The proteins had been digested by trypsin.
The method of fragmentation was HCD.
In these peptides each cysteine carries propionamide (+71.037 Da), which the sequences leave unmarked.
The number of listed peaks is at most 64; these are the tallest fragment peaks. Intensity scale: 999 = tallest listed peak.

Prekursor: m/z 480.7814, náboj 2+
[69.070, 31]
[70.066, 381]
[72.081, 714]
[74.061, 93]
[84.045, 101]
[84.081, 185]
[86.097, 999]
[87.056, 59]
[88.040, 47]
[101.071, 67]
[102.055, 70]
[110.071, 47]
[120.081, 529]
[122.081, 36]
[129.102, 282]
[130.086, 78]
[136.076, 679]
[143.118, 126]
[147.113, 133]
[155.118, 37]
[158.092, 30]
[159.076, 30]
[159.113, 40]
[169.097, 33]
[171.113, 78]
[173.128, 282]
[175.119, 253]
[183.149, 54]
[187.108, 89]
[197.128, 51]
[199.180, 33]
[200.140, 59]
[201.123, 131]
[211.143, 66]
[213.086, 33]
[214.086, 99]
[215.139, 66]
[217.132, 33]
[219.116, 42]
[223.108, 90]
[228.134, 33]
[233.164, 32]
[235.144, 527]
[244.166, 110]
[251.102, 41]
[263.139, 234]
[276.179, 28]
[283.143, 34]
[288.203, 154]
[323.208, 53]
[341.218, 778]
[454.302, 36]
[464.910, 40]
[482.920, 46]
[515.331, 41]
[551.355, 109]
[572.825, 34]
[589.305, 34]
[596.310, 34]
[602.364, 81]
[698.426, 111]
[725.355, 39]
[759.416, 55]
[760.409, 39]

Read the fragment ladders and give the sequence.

Taking the precursor at m/z 480.7814 with its charge of 2+, we get a neutral mass of 959.548 Da.

y series | from C-terminus | start H2O + H+ (19.018):
y1 147.113: +128.095 = K
y2 244.166: +97.053 = P
y3 341.218: +97.052 = P
y4 454.302: +113.084 = L/I
y5 551.355: +97.053 = P
y6 698.426: +147.071 = F
Interval from the last y ion to the full peptide (MH+): 262.13 = maybe V + Y; order not shown

Reading, N- to C-terminus: <gap 262.13>FPLPPK (unresolved stretches are given as masses). I and L are not distinguished.

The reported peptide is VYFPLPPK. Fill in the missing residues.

262.13 = VY (calculated 262.132)
The peptide's calculated mass is 959.548 Da.

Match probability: 99%
Peak identities: 86.10 Imm-L/I | 341.22 y3 | 72.08 Imm-V | 136.08 Imm-Y | 120.08 Imm-F | 235.14 a2 | 70.07 Imm-P | 129.10 y1-H2O | 263.14 b2 | 84.08 Imm-K-NH3 | 147.11 y1 | 698.43 y6 | 244.17 y2 | 551.36 y5 | 130.09 y1-NH3 | 211.14 internal-PL | 183.15 internal-PL-CO | 323.21 y3-H2O | 454.30 y4 | 276.18 y5²⁺